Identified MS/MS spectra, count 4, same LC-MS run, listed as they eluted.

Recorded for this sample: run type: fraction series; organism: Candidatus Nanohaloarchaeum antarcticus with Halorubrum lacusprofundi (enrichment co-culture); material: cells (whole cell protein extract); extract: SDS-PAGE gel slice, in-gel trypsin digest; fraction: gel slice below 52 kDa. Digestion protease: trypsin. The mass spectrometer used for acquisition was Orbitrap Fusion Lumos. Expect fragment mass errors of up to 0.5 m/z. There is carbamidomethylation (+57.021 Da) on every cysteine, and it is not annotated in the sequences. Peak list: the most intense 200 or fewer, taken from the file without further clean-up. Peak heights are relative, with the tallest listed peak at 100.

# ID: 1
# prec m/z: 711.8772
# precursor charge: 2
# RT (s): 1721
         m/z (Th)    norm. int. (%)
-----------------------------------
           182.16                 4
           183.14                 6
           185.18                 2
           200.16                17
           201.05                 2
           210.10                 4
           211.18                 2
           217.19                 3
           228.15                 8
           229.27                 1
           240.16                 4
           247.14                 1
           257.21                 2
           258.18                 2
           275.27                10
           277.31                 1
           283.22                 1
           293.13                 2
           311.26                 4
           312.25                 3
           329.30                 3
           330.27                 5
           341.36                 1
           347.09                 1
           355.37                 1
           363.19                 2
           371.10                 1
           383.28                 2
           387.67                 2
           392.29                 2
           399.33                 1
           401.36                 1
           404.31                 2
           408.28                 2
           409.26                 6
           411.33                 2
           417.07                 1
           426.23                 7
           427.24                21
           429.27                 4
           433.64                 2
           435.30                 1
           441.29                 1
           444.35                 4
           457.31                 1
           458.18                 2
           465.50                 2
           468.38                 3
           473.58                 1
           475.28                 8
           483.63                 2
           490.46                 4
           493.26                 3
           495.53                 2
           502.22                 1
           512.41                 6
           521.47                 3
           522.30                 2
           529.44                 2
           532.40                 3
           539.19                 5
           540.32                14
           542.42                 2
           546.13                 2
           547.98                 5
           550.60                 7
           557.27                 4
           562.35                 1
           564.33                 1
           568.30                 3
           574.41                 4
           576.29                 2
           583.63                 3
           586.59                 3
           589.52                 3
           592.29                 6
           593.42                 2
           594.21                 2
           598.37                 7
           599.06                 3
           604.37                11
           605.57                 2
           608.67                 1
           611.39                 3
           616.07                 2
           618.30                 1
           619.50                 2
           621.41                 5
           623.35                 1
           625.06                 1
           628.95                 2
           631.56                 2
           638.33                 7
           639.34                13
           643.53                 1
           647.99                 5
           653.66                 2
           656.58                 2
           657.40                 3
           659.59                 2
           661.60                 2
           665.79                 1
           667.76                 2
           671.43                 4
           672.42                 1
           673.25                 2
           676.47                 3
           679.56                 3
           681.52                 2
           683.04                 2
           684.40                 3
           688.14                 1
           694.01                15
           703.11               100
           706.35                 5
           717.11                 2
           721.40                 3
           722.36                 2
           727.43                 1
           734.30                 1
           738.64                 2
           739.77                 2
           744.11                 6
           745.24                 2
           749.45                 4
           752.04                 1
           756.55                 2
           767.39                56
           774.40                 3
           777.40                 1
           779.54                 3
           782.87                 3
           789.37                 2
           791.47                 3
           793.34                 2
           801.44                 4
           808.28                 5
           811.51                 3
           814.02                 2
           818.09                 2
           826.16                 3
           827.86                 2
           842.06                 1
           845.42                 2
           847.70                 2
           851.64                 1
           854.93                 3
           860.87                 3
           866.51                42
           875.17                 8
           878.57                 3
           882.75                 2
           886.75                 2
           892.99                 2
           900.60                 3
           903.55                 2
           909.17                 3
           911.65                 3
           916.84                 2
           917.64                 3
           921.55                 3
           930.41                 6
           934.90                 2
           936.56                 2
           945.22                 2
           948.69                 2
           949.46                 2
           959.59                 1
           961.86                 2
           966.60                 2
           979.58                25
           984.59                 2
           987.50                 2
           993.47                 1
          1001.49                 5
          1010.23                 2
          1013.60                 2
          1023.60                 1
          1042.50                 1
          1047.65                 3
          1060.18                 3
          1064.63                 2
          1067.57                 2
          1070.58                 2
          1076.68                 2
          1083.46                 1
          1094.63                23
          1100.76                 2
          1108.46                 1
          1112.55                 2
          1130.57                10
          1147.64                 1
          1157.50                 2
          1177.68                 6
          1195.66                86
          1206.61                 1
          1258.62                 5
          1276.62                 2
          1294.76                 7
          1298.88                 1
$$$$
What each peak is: 275.27 (y_2); 404.31 (y_3); 475.28 (y_4); 604.37 (y_5); 767.39 (y_6); 866.51 (y_7); 979.58 (y_8); 1094.63 (y_9); 1195.66 (y_10); 1294.76 (y_11); 228.15 (b_2); 329.30 (b_3); 444.35 (b_4); 557.27 (b_5); 257.21 (y_2-H2O); 749.45 (y_6-H2O); 1177.68 (y_10-H2O); 210.10 (b_2-H2O); 311.26 (b_3-H2O); 426.23 (b_4-H2O); 427.24 (b_4-NH3); 540.32 (b_5-NH3); 639.34 (b_6-NH3); 801.44 (b_7-H2O); 930.41 (b_8-H2O); 1001.49 (b_9-H2O); 1130.57 (b_10-H2O); 1258.62 (b_11-H2O); 200.16 (a_2); 703.11 (prec-H2O²⁺)
Shortlist: {"QVTDLVYEAEKK": 0.99}
Intensity explained: 55%

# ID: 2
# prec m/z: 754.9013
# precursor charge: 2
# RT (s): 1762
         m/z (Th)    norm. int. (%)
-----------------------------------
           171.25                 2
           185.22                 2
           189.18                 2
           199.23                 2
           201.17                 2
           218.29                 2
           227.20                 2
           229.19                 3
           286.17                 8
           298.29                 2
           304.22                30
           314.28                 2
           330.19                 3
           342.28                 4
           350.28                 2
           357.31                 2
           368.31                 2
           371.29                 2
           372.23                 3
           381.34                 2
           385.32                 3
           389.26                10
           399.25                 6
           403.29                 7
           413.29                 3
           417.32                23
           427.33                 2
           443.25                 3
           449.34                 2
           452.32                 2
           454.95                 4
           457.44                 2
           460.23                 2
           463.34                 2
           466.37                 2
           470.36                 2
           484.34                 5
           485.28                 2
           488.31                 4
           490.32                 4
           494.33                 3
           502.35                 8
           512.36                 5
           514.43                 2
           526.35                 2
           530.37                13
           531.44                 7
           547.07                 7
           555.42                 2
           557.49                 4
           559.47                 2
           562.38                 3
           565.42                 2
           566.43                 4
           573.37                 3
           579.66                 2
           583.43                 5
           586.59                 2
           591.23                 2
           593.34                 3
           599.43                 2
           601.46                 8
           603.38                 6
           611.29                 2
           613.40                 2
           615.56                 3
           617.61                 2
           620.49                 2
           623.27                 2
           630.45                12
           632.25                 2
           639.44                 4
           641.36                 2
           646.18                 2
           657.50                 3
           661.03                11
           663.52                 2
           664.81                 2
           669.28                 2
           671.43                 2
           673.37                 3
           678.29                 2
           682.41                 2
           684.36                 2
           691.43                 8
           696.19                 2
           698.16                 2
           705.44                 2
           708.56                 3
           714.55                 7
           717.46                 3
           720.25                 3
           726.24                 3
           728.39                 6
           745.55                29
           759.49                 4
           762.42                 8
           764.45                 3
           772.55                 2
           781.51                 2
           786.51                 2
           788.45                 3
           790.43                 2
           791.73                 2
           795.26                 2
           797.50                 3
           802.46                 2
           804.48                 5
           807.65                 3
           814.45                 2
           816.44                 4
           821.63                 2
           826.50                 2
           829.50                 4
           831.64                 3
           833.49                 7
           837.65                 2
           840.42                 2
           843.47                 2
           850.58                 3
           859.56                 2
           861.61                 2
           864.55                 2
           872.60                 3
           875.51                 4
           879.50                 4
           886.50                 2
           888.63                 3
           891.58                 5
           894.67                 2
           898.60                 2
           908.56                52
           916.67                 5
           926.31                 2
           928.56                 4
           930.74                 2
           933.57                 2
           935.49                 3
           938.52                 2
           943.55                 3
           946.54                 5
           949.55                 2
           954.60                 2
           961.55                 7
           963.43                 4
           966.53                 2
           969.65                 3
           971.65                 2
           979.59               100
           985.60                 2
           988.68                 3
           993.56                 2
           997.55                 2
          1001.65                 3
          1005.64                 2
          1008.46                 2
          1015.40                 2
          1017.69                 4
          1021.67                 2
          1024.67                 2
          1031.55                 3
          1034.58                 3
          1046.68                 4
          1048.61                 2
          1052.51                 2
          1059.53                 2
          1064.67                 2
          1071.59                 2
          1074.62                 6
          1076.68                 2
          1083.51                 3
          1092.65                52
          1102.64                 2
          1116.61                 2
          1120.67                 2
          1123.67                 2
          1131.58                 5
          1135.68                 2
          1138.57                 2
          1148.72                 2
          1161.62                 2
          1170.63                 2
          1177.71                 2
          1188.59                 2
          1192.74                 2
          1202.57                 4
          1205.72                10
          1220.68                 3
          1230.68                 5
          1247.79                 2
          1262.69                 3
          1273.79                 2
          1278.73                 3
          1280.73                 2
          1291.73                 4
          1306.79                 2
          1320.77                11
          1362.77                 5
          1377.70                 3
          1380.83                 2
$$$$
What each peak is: 218.29 (y_2); 403.29 (y_4); 531.44 (y_5); 630.45 (y_6); 745.55 (y_7); 908.56 (y_8); 979.59 (y_9); 1092.65 (y_10); 1205.72 (y_11); 1320.77 (y_12); 661.03 (y_12²⁺); 304.22 (b_3); 417.32 (b_4); 530.37 (b_5); 601.46 (b_6); 764.45 (b_7); 879.50 (b_8); 1220.68 (b_11); 1291.73 (b_12); 1362.77 (b_13); 201.17 (y_2-NH3); 385.32 (y_4-H2O); 613.40 (y_6-NH3); 891.58 (y_8-NH3); 1074.62 (y_10-H2O); 286.17 (b_3-H2O); 399.25 (b_4-H2O); 512.36 (b_5-H2O); 583.43 (b_6-H2O); 389.26 (a_4); 502.35 (a_5); 573.37 (a_6)
Shortlist: {"STDLLAYDVKNAAK": 0.99}
Intensity explained: 49%

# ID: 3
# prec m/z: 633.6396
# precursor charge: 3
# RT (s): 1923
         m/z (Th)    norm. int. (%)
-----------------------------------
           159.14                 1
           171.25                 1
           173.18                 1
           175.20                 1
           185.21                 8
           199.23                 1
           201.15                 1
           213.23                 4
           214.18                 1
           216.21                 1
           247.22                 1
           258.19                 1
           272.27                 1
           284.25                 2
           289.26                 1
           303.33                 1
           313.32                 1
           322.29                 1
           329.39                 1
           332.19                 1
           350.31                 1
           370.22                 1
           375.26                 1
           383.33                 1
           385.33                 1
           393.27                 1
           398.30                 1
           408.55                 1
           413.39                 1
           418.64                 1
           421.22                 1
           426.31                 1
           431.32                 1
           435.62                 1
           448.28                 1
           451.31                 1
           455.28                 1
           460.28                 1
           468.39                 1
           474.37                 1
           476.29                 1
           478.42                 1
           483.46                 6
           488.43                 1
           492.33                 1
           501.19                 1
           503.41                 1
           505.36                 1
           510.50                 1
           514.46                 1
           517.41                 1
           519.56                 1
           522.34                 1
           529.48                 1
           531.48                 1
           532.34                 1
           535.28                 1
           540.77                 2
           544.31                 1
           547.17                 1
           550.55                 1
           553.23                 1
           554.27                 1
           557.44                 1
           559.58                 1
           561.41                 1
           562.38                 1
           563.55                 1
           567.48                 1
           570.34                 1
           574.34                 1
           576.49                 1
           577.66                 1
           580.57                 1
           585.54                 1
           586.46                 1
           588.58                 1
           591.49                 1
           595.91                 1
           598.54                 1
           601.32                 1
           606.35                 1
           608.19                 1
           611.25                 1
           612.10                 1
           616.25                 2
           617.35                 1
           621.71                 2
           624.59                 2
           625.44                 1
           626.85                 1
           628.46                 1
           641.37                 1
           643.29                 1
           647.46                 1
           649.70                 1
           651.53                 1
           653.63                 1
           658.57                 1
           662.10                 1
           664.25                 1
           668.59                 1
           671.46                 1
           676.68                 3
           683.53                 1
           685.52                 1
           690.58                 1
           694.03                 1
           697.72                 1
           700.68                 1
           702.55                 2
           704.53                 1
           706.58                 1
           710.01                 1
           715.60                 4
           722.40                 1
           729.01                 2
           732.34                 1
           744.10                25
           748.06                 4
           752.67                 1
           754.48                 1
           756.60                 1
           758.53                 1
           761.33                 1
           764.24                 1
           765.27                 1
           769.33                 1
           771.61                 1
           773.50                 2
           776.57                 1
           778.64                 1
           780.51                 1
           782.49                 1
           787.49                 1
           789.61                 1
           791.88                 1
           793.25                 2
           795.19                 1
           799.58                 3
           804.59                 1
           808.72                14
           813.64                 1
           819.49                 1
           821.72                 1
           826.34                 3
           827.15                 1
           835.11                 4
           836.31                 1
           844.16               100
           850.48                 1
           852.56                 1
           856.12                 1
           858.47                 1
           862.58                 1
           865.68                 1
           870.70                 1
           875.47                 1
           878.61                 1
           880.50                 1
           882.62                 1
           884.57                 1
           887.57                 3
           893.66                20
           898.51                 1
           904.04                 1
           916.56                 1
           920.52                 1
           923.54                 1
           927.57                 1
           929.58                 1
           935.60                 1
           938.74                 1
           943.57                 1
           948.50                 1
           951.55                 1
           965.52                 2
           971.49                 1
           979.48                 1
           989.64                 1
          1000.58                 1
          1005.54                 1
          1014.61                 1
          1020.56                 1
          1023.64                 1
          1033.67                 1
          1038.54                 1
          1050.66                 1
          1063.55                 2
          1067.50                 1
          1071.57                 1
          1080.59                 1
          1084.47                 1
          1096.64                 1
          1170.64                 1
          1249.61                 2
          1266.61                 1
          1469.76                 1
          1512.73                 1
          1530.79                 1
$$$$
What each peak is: 483.46 (y_8²⁺); 715.60 (y_11²⁺); 744.10 (y_12²⁺); 808.72 (y_13²⁺); 844.16 (y_14²⁺); 893.66 (y_15²⁺); 213.23 (b_2); 1063.55 (b_9); 799.58 (y_13-H2O²⁺); 835.11 (y_14-H2O²⁺); 185.21 (a_2)
Shortlist: {"IVAEGYWDEATGERFR": 0.99}
Intensity explained: 57%

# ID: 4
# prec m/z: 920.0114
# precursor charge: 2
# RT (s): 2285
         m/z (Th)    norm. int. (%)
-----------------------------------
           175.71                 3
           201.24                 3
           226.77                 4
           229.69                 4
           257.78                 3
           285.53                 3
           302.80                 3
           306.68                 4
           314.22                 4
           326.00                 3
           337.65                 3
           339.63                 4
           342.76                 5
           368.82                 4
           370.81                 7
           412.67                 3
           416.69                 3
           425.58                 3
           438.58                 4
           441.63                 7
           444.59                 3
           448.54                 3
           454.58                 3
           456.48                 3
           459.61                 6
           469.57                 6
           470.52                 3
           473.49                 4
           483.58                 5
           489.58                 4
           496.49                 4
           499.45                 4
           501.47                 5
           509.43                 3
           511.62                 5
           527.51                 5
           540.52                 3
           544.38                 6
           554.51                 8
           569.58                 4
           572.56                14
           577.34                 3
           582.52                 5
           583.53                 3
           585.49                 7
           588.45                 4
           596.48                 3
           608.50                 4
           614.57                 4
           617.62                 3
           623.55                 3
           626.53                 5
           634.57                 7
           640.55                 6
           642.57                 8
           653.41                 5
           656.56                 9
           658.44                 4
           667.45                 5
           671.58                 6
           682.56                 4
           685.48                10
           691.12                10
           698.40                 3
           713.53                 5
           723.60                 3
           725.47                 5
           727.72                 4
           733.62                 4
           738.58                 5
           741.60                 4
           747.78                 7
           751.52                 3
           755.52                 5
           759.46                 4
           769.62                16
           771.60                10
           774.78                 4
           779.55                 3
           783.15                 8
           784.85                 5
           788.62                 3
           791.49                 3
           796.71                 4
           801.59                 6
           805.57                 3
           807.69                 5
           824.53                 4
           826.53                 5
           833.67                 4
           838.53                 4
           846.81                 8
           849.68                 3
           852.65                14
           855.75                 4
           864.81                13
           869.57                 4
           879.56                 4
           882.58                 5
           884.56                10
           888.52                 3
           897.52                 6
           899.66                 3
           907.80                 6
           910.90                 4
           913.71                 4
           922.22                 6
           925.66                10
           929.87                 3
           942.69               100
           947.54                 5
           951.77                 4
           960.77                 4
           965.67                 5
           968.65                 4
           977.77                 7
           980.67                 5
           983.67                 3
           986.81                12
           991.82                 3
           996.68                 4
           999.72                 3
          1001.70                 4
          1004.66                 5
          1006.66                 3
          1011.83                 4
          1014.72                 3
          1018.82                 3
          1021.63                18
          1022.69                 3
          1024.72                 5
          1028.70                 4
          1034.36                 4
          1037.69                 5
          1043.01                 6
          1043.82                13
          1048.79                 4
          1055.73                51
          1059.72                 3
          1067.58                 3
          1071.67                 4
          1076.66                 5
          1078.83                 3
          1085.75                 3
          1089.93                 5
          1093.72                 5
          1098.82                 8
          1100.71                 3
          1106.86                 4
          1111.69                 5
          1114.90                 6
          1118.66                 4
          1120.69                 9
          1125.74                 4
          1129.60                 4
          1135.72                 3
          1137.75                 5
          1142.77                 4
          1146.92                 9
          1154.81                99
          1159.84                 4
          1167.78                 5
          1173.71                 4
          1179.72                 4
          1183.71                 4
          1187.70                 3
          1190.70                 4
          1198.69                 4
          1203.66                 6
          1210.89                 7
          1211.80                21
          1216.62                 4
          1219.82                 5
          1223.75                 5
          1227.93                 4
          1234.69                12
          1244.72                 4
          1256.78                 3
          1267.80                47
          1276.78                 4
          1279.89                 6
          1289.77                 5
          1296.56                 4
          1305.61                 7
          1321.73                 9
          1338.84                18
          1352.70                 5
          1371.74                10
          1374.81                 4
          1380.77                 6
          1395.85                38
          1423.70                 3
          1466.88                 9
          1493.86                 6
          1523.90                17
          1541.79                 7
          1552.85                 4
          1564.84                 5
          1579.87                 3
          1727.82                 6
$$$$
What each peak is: 588.45 (y_6); 942.69 (y_10); 1055.73 (y_11); 1154.81 (y_12); 1267.80 (y_13); 1338.84 (y_14); 1395.85 (y_15); 1466.88 (y_16); 1523.90 (y_17); 884.56 (y_19²⁺); 572.56 (b_7); 685.48 (b_8); 897.52 (b_10); 1037.69 (y_11-H2O); 1137.75 (y_12-NH3); 667.45 (b_8-H2O); 879.56 (b_10-H2O); 544.38 (a_7)
Shortlist: {"AMIGAGAIVLPGVTVGEGAR": 0.90}
Intensity explained: 33%